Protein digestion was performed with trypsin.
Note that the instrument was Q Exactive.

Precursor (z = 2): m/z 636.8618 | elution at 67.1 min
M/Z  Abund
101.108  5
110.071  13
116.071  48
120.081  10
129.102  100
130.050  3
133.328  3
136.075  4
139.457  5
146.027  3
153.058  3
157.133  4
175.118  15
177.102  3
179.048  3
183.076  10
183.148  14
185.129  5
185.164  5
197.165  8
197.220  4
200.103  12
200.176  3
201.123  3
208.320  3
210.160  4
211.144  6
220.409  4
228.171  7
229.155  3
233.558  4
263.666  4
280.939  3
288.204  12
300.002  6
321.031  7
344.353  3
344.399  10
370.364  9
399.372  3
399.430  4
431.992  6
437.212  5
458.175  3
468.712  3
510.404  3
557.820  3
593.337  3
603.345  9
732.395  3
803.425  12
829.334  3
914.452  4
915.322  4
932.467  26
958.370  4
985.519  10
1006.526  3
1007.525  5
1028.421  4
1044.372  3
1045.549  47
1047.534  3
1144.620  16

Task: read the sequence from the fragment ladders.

The 2+ precursor at m/z 636.8618 corresponds to a neutral mass of 1271.709 Da.

We read the y series from the C-terminus, starting from water plus a proton (19.018):
y1 175.118: +156.100 = R
y2 288.204: +113.086 = L/I
y? 603.345: +315.141 = tentatively E + W, order unknown
y? 732.395: +129.050 = E
y? 803.425: +71.030 = A
y? 932.467: +129.042 = E
y? 1045.549: +113.082 = L/I
y? 1144.620: +99.071 = V
Step from the final y ion to the whole peptide (MH+): 128.10 = K

In the b series, reading runs from the N-terminus and begins at a proton (1.007):
b2 228.171: +227.164 = tentatively K + V, order unknown
b? 985.519: +757.348 = a stretch that the mass alone does not identify
Remainder from the last b ion to MH+ minus water: 269.19 = tentatively L/I + R, order unknown

That gives KVLEAE[315.141 Da]LR; these steps do not settle the rest. Read L as L or I.

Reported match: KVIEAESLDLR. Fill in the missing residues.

- SLD: calculated 315.143, observed 315.141
Its calculated mass is 1271.709 Da, and the precursor gives 1271.709.

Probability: 99%
Ion assignments:
a1 101.108
y1 175.118
a2 200.176
b2-18 210.160
b2-17 211.144
b2 228.171
y2 288.204
y5 603.345
y6 732.395
y7 803.425
y8-18 914.452
y8 932.467
b9 985.519
y9 1045.549
y10 1144.620